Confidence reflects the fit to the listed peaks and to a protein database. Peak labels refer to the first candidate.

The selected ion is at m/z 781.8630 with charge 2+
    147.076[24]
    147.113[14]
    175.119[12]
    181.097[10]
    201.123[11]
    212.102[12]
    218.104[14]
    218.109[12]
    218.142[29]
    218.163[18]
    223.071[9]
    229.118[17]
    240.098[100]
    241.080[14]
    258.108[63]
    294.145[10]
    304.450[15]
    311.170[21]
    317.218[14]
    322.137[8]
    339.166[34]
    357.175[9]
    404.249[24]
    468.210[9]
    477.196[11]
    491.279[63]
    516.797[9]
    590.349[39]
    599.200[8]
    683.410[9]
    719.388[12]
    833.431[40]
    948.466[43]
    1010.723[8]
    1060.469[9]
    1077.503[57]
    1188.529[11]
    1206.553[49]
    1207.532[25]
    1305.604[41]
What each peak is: y1 (147.11), y3 (317.22), y4 (404.25), y5 (491.28), y6 (590.35), y7 (719.39), y8 (833.43), y9 (948.47), y10 (1077.50), y11 (1206.55), y12 (1305.60), b2 (258.11), b3 (357.18), y10-NH3 (1060.47), y11-H2O (1188.53), b2-H2O (240.10), b2-NH3 (241.08), b3-H2O (339.17), b4-H2O (468.21), VE-CO internal (201.12), VE internal (229.12)
First choice: EQVEEDNEVSSGLK 99%
Modified residues: none; Chemical formula: C63H103N17O29; Calculated mass: 1561.7108 Da; Error: +0.4 ppm; Organism: Homo sapiens; Order taken from the database: E1-Q2, G12-L13

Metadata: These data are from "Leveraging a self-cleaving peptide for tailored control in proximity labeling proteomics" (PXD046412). Sampled organism(s): Homo sapiens. Recorded for this sample: material: cells; extract: streptavidin pull-down of biotinylated proteins. Peptides were produced with trypsin as the protease. Spectra were acquired on Q Exactive HF. Multiply charged fragments may be listed at their singly charged m/z, since the data were charge-deconvoluted.